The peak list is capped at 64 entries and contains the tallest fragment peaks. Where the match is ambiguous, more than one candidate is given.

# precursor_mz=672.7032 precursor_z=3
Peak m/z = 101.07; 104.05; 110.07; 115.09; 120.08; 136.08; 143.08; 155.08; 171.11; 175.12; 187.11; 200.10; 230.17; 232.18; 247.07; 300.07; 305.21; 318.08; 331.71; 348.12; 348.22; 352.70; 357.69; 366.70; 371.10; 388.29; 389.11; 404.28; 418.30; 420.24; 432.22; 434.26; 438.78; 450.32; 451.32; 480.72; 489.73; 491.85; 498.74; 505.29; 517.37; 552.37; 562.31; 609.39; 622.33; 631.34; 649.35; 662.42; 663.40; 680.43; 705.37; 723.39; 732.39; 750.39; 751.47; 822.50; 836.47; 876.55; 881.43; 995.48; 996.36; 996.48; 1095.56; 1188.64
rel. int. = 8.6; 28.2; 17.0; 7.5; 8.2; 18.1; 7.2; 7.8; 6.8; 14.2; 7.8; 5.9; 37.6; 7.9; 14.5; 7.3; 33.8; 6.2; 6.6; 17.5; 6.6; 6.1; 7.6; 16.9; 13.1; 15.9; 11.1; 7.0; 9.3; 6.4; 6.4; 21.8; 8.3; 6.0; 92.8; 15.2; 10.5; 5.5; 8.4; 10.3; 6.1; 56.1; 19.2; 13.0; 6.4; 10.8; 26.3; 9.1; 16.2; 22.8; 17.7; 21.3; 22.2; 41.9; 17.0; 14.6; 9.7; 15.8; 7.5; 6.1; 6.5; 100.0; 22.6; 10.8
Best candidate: [+304.2071]-EAGSTMDVVAAQTK[+304.2071], near certain
PTMs: a TMTpro tag on the N-terminus and a TMTpro tag on K14; Chemical formula: C73[13C]14H148N18[15N]4O29S; Calculated mass: 2015.0854 Da; Explained intensity: 50%; Backbone bonds with an ion: 11 of 13; Taxon: Arabidopsis thaliana; Neutral mass: 2015.088 Da; Residues the ladder does not order: D7-V9
Assignments: imm. Q = 101.07 | imm. M = 104.05 | internal AA-28 = 115.09 | internal AA = 143.08 | internal VA = 171.11 | internal AQ = 200.10 | internal MD = 247.07 | intact tag = 305.21 | y3-18^2+ = 331.71 | internal TMD = 348.12 | b1 = 434.26 | y1 = 451.32 | b2 = 505.29 | y2 = 552.37 | b3 = 562.31 | b4-18 = 631.34 | b4 = 649.35 | y3-18 = 662.42 | y3-17 = 663.40 | y3 = 680.43 | b5-18 = 732.39 | b5 = 750.39 | y4 = 751.47 | y5 = 822.50 | b6 = 881.43

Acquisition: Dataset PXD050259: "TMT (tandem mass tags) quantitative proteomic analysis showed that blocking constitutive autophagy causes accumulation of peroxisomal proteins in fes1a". Origin (species): Arabidopsis thaliana. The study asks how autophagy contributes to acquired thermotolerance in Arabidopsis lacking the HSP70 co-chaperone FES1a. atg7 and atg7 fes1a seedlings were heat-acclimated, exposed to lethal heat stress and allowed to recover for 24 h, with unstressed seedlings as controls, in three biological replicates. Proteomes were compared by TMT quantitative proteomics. Experimental condition: material: seedlings; medium: MS solid medium. Protease used: trypsin. Tandem mass spectra were obtained on Q Exactive HF by means of HCD fragmentation.